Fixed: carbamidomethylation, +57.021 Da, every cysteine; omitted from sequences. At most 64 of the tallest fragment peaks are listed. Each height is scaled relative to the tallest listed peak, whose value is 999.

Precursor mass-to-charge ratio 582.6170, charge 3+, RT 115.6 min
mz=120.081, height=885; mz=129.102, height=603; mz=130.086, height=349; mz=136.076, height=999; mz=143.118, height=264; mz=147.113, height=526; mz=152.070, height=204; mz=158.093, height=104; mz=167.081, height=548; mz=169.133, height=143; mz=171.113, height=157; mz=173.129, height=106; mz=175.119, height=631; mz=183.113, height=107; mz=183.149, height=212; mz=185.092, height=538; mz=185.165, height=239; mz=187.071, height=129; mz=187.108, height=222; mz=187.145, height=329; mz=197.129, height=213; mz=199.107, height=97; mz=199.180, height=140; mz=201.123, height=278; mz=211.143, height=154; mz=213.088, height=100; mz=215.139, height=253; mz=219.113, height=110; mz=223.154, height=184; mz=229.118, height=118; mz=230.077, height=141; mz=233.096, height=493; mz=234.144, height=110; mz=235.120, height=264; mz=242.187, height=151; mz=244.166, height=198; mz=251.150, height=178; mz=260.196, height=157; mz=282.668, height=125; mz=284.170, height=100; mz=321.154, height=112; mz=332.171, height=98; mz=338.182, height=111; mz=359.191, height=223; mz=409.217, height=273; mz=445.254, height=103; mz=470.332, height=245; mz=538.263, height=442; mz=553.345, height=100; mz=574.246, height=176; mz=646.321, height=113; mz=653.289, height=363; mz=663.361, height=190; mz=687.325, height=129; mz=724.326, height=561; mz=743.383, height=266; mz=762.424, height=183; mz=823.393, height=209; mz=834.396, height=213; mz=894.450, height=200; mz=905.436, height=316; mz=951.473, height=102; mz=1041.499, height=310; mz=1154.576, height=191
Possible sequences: {"EMPPHIFAVADEAYR": "99%"}
Theoretical neutral mass: 1744.8243 Da
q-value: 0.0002
Source protein: Non-muscle myosin heavy chain II (nmy-2, Q22869)
Fragment annotation: F immonium 120.081, Y immonium 136.076, internal-AV-CO 143.118, y1-NH3 158.093, internal-AV 171.113, y1 175.119, internal-AD 187.071, internal-FA 219.113, internal-HI-CO 223.154, a2 233.096, internal-PH 235.120, internal-HI 251.150, y2-NH3 321.154, internal-PPH 332.171, y2 338.182, y3 409.217, internal-PPHI 445.254, y4 538.263, b5-H2O 574.246, y11++ 646.321, y5 653.289, internal-PPHIFA 663.361, b6-H2O 687.325, y6 724.326, y13++ 743.383, y7 823.393, b7-H2O 834.396, b8-H2O 905.436, y9 1041.499, y10 1154.576

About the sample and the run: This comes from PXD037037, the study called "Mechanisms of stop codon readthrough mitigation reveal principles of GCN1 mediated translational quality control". The study covers Caenorhabditis elegans and Homo sapiens. The digesting enzyme was trypsin. The measurements used Q Exactive HF as the mass spectrometer and HCD for fragmentation.